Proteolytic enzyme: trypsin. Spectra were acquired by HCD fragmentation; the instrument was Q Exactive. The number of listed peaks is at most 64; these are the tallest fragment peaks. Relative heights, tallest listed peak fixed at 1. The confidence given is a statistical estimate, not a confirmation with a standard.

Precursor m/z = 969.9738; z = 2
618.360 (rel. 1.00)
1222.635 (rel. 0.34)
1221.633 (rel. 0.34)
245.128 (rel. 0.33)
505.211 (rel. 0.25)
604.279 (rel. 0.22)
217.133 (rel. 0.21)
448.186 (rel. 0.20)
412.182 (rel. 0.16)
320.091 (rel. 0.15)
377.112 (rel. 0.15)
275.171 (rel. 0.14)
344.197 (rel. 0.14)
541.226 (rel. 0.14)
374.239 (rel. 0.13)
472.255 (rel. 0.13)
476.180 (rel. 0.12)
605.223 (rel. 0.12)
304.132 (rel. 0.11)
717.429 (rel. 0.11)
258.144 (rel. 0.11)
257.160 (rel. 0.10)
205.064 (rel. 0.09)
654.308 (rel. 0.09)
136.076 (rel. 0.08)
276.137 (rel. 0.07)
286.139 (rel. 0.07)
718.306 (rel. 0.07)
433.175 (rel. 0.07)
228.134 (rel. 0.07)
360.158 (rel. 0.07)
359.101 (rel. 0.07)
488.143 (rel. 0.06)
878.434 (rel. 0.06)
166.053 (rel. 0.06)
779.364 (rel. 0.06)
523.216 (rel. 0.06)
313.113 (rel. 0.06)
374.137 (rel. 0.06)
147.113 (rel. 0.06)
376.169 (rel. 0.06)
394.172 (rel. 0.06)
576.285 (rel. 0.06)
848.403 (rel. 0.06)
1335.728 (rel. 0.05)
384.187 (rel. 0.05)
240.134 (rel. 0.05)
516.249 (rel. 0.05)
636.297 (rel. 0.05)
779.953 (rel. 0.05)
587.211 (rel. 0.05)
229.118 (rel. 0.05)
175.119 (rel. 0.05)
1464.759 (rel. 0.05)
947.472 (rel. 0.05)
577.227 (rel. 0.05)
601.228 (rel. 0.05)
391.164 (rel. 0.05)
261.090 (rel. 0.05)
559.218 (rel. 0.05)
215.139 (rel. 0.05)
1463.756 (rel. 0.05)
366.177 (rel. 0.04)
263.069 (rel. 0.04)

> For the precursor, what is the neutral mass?
By the relation M = (m/z − 1.00728) × 2, M is 1937.933 Da.

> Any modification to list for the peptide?
Yes. The peptide carries the following: oxidation on M3.

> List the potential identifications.
1. GDM(ox)GVEIPFMEVPFVQK | near certain, 99%

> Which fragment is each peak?
618.360 (y5); 1222.635 (y10 13C); 1221.633 (y10); 505.211 (PFME internal); 604.279 (PFMEV internal); 448.186 (a5); 412.182 (b5-CH4SO); 320.091 (b3); 377.112 (b4); 275.171 (y2); 344.197 (VPF internal); 541.226 (b6-CH4SO); 374.239 (y3); 472.255 (PFVQ internal); 476.180 (b5); 605.223 (b6); 304.132 (M(ox)GV internal); 717.429 (y6); 258.144 (y2-NH3); 257.160 (y2-H2O); 654.308 (b7-CH4SO); 286.139 (GVE internal); 718.306 (b7); 433.175 (M(ox)GVE internal); 360.158 (MEV internal); 359.101 (b4-H2O); 313.113 (b4-CH4SO); 147.113 (y1); 376.169 (PFM internal); 587.211 (b6-H2O); 1464.759 (y12 13C); 577.227 (a6); 1463.756 (y12)

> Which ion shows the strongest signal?
What appears at m/z 618.360 is y5, namely the last 5 residues (PFVQK), charge 1+.

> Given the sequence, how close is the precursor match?
Calc. m/z 969.9706, error +3.3 ppm.

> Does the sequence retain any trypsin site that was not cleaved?
Count: 0.